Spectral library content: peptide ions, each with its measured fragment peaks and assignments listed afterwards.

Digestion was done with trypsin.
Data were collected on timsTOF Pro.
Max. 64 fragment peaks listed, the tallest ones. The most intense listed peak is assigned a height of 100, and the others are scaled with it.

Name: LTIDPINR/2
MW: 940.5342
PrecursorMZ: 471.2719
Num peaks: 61
183.143 1
215.141 2 b2
233.143 1
244.163 1
247.090 2
250.652 2
253.110 1
266.148 1
299.651 1
312.146 1
325.158 2
340.144 1
342.214 2
356.188 1
369.224 2
377.197 2
385.216 2 y3-NH3
393.257 1
398.733 1
402.244 4 y3
404.225 2
406.065 1
410.104 1
438.220 2
448.288 1
464.194 2
465.240 1
481.290 2
482.271 10 y4-NH3
499.295 100 y4
499.400 2
500.194 1
502.298 2
517.308 1
522.274 2
535.293 1
543.262 2
544.356 1
571.326 1
584.375 1
597.298 6 y5-NH3
614.320 36 y5
641.369 2
658.354 1
681.365 2
684.403 2
686.310 2
693.350 1
713.412 2
715.403 1
727.407 60 y6
755.463 1
758.434 1
797.474 1
810.445 6 y7-H2O
813.424 1
827.464 1
828.450 40 y7
832.471 1
838.436 7
951.486 2
Estimated confidence: 0.99